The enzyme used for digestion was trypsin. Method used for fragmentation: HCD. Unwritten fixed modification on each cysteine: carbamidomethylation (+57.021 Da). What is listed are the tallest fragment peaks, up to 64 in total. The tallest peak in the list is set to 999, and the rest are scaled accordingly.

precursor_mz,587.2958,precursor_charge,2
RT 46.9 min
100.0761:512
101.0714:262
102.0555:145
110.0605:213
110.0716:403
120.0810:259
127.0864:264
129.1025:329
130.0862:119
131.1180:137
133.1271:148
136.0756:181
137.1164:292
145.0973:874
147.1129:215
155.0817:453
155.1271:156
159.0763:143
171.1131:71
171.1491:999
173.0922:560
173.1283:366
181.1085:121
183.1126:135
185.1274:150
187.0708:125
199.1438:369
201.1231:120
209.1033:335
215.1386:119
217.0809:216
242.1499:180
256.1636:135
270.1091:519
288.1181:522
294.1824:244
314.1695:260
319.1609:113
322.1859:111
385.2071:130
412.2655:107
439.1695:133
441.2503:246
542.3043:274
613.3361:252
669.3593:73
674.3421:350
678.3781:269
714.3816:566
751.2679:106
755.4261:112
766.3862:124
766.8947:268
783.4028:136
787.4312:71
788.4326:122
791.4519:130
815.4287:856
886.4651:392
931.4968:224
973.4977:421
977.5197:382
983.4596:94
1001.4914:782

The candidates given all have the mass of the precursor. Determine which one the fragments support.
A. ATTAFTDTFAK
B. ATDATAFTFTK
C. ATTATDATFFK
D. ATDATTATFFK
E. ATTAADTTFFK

Chosen: D (ATDATTATFFK).

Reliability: confident, 99%
Peak identities:
y1 +K	147.1129
y2 +F	294.1824
y3 +F	441.2503
y4 +T	542.3043
y5 +A	613.3361
y6 +T	714.3816
y7 +T	815.4287
y8 +A	886.4651
y9 +D	1001.4914
b2 +AT	173.0922
b3 +D	288.1181
y1-H2O	129.1025
y1-NH3	130.0862
b2-H2O	155.0817
b3-H2O	270.1091
a2	145.0973
int DA-CO	159.0763
int DA	187.0708
int TD	217.0809
Imm-F	120.0810